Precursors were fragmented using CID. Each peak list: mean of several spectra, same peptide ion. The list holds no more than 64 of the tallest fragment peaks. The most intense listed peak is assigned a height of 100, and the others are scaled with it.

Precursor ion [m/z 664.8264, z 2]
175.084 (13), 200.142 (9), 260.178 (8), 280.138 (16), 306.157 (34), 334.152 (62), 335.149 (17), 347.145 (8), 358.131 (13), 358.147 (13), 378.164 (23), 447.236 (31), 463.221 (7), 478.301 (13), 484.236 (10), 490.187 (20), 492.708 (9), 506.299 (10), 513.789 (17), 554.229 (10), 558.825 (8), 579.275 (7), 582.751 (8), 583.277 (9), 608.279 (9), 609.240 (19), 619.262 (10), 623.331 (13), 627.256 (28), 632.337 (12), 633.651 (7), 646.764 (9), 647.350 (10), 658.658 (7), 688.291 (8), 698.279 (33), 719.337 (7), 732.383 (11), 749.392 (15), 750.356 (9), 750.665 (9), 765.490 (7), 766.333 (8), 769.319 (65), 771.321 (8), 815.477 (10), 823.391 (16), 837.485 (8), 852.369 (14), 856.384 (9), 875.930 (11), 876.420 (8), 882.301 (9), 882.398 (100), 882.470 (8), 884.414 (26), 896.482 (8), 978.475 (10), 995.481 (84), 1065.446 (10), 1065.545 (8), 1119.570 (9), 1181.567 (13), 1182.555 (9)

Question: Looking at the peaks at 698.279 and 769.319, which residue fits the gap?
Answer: With a residue mass of 71.037, alanine (A) matches the gap of 71.040.

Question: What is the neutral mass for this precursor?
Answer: The m/z less the proton mass (1.00728), all multiplied by 2, is 1327.638 Da.

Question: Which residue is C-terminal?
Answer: N = asparagine.

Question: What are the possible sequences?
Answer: FWILAAHPEMN
Chance of being right: 99%

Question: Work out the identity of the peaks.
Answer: 280.138 is int. AAH, 306.157 is a2, 334.152 is b2, 447.236 is b3, 490.187 is y4, 609.240 is y5-H2O, 627.256 is y5, 698.279 is y6, 769.319 is y7, 882.398 is y8, 978.475 is y9-NH3, 995.481 is y9, 1065.545 is b9, 1181.567 is y10, 1182.555 is y10 isotope

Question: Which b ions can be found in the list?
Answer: b2, b3 and b9.